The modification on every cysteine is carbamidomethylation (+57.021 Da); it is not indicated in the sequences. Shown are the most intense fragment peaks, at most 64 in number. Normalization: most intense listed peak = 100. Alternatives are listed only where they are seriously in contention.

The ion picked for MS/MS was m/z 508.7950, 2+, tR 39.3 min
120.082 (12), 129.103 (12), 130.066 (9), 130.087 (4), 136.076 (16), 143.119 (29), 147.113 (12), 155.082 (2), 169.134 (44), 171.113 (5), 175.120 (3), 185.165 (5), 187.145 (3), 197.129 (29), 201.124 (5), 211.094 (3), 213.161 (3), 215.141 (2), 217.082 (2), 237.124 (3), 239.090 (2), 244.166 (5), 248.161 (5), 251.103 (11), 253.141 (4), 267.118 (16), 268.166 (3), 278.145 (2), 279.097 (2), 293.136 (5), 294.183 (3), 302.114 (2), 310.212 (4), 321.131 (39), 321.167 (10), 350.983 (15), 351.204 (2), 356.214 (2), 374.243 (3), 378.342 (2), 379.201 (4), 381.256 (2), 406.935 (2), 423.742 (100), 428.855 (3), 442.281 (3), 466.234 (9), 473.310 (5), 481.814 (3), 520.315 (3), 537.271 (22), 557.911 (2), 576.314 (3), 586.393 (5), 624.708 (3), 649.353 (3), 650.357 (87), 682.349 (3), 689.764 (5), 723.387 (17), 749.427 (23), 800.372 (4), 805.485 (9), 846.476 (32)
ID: GLPVLASMTK
Estimated confidence: confident
Other contenders: nothing close
PTMs: none
Chemical formula: C45H81N11O13S
Monoisotopic mass: 1015.5736 Da
Precursor error: +1.8 ppm
Intensity explained: 62%
Protein's organism: Homo sapiens
Fragment ions:
ion	m/z
y1-H2O	129.103
y1-NH3	130.087
a2	143.119
y1	147.113
internal PV-CO	169.134
b2	171.113
internal VL-CO	185.165
internal PV	197.129
internal VL	213.161
y2	248.161
b3	268.166
internal LPV	310.212
y3	379.201
y8²⁺	423.742
y4	466.234
y5	537.271
y6	650.357
y7	749.427
y8	846.476

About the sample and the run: The sample was obtained from Homo sapiens. Frag. method: HCD.